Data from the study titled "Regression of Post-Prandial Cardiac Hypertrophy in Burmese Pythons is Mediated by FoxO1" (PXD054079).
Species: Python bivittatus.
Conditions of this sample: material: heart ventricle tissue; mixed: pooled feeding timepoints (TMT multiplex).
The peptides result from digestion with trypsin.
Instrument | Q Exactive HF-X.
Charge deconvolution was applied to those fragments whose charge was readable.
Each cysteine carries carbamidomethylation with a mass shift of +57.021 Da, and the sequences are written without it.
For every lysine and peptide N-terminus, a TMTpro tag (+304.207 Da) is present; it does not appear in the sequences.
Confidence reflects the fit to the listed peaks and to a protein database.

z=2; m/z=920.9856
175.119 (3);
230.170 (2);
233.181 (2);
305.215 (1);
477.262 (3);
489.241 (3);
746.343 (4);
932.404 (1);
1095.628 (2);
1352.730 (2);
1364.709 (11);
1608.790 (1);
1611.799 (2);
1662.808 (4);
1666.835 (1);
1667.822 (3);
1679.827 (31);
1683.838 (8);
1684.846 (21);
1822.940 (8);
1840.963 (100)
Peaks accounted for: 175.119 y1 +R; 489.241 y4 +QGE; 746.343 y7 +AGE; 932.404 y9 +GE; 1364.709 y10 +K; 477.262 b2 +GD; 1095.628 b5 +KGE; 1352.730 b8 +AGE; 1840.963 p; 305.215 cleaved tag
Candidate sequences: {"GDKGEAGEQGER": "90%"}
Precursor mass error: -0.3 ppm; Share of listed intensity explained: 61%; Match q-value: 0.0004; Organism: Python bivittatus; Measured neutral mass: 1839.957 Da